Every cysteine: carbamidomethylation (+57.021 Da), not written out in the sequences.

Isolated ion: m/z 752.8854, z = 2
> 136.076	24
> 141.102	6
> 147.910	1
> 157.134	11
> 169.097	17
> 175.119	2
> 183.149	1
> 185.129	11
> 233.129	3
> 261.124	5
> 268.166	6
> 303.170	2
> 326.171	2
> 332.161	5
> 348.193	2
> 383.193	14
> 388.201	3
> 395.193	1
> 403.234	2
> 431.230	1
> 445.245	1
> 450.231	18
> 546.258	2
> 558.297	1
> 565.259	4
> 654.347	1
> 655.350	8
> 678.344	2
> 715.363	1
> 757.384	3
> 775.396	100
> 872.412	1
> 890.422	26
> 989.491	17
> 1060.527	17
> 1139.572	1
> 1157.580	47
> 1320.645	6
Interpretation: AIYPAVDPLDSTSR 99%
Modified residues: none
Calculated mass: 1503.7569 Da
Cleavages seen: 10 of 13
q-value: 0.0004
Protein: ATP synthase subunit beta, mitochondrial (atp-2, P46561)
Specificity: one end was not made by the enzyme
Order not fixed by the main ion series: A1-I2, S11-S13
Peaks accounted for:
- Imm-Y, 136.08
- int(PA-CO), 141.10
- a2, 157.13
- int(PA), 169.10
- y1, 175.12
- b2, 185.13
- int(YP-CO), 233.13
- int(YP), 261.12
- int(PAV), 268.17
- int(DPL), 326.17
- int(YPA), 332.16
- b3, 348.19
- int(PAVD), 383.19
- y7++, 388.20
- int(YPAV), 431.23
- b4, 445.25
- y4, 450.23
- y5, 565.26
- y6, 678.34
- y7-H2O, 757.38
- y7, 775.40
- y8-H2O, 872.41
- y8, 890.42
- y9, 989.49
- y10, 1060.53
- y11-H2O, 1139.57
- y11, 1157.58
- y12, 1320.65

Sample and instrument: Material from Caenorhabditis elegans was analysed. Experimental condition: strain: syp-4::ha(ie29); gfp::cosa-1(meIs8); genotype: HA-tagged SYP-4, GFP-tagged COSA-1; material: meiotic nuclei from germline; time: young adult (48 hours after L1); medium: peptone-enriched nematode growth medium with E. coli OP50; treatment: bait: anti-HA antibody (SYP-4::HA); extract: anti-HA immunoprecipitation, in-gel digestion. For digestion, chymotrypsin was used.